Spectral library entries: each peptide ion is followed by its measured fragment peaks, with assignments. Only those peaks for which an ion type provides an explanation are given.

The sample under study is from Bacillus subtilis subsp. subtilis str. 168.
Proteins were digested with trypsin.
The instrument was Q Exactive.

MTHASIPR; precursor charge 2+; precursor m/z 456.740
104.054 10 Imm-M
110.072 75 Imm-H
175.119 13 y1
181.109 10 internal HA-CO
183.150 14 internal IP-CO
205.101 9 a2
209.104 20 internal HA
211.144 33 internal IP
221.102 3 b4²⁺
233.096 3 b2
239.114 15 internal TH
255.146 19 y2-NH3
272.172 16 y2
331.689 3 y6-H2O²⁺
352.147 8 b3-H2O
370.156 12 b3
409.218 3 internal HASI
472.288 50 y4
543.326 100 y5
680.385 82 y6
781.430 15 y7
Estimated confidence: firm, 99%

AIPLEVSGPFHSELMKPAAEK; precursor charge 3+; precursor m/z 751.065
110.072 28 Imm-H
120.081 14 Imm-F
129.103 42 y1-H2O
130.086 16 y1-NH3
147.113 40 y1
157.134 100 a2
185.128 22 b2
282.181 7 b3
340.188 100 internal PLE
347.193 9 y3
369.178 19 internal PAAE
439.255 20 internal PLEV
515.282 79 y5
643.382 10 y6
1103.570 26 y10
1628.808 45 y15
1727.874 28 y16
1856.915 50 y17
Estimated confidence: firm, 99%

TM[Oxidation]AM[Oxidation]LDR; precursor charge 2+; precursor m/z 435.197
175.119 100 y1
185.093 42 b2-CH4SO
249.090 25 b2
403.230 25 y3
486.269 7 y4-CH4SO
550.271 7 y4
557.303 87 y5-CH4SO
621.304 46 y5
Estimated confidence: firm, 99%

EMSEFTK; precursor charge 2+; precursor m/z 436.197
102.055 21 a1
104.053 19 Imm-M
120.081 37 Imm-F
129.102 56 y1-H2O
130.086 45 y1-NH3
147.113 74 y1
189.087 17 internal SE-CO
199.072 21 internal SE-H2O
217.082 44 internal SE
221.128 8 internal FT-CO
230.151 17 y2-H2O
231.113 5 internal FT-H2O
233.096 27 a2
243.080 20 b2-H2O
248.161 71 y2
249.124 16 internal FT
330.111 14 b3-H2O
346.139 3 internal SEF-H2O
364.150 11 internal SEF
377.219 6 y3-H2O
395.230 78 y3
465.197 5 internal SEFT
506.263 12 y4-H2O
524.274 16 y4
593.295 14 y5-H2O
611.302 100 y5
742.337 5 y6
Estimated confidence: firm, 99%